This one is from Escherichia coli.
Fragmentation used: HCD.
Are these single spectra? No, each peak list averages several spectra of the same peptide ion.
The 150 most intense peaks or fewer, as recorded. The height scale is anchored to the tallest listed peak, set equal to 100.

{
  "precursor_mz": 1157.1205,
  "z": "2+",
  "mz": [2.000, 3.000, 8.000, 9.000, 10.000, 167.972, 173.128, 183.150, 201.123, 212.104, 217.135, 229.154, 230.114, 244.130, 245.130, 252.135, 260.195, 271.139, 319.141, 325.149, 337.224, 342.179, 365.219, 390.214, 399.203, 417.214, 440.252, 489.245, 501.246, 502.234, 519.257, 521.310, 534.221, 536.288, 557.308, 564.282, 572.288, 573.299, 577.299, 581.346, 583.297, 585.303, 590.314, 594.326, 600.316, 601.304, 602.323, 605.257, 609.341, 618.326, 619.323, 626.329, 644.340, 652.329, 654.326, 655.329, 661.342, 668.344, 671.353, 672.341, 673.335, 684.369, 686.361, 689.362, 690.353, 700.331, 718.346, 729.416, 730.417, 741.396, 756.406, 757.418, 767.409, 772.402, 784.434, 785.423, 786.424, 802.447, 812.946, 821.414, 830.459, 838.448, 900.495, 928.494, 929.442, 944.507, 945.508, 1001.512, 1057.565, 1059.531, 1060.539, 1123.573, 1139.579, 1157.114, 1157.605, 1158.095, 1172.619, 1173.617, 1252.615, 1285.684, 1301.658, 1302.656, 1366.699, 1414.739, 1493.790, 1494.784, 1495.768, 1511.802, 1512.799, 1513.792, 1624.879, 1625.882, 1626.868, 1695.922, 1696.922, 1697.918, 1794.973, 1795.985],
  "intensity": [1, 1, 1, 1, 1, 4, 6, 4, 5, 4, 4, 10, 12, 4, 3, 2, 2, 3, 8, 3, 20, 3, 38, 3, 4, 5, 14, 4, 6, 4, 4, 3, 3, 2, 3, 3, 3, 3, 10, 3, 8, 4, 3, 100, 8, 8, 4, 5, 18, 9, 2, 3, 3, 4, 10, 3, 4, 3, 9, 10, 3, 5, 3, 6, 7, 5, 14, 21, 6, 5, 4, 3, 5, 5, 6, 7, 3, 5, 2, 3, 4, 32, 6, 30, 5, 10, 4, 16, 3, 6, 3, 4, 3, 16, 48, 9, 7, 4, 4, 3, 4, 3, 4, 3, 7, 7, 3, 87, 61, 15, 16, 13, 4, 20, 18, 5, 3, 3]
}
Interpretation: TVFGNVALPLELDNTPKDEIK
Certainty: almost certain
Lower-ranked matches: none found
Theoretical neutral mass: 2312.2264 Da | Explained intensity: 46% | Bond coverage: 13 of 20 | Stretches of unproven order: T1-V2, F3-N5, P16-E19, I20-K21
Fragment matches: 173.128 (a2); 201.123 (b2); 260.195 (y2); 271.139 (int GNV); 319.141 (int FGN); 342.179 (int GNVA); 501.246 (b5-H2O); 502.234 (b5-NH3); 519.257 (b5); 600.316 (b6-H2O); 601.304 (b6-NH3); 618.326 (b6); 619.323 (b6 isotope); 671.353 (b7-H2O); 672.341 (b7-NH3); 673.335 (b7-NH3 isotope); 689.362 (b7); 729.416 (y6); 730.417 (y6 isotope); 756.406 (y13^2+); 784.434 (b8-H2O); 785.423 (b8-NH3); 786.424 (b8-NH3 isotope); 802.447 (b8); 812.946 (y14^2+); 830.459 (y7); 944.507 (y8); 945.508 (y8 isotope); 1059.531 (y9); 1060.539 (y9 isotope); 1157.114 (p^2+); 1172.619 (y10); 1173.617 (y10 isotope); 1301.658 (y11); 1302.656 (y11 isotope); 1414.739 (y12); 1493.790 (y13-H2O); 1494.784 (y13-NH3); 1495.768 (y13-NH3 isotope); 1511.802 (y13); 1512.799 (y13 isotope); 1513.792 (y13 2nd isotope); 1624.879 (y14); 1625.882 (y14 isotope); 1626.868 (y14 2nd isotope); 1695.922 (y15); 1696.922 (y15 isotope); 1697.918 (y15 2nd isotope); 1794.973 (y16); 1795.985 (y16 isotope)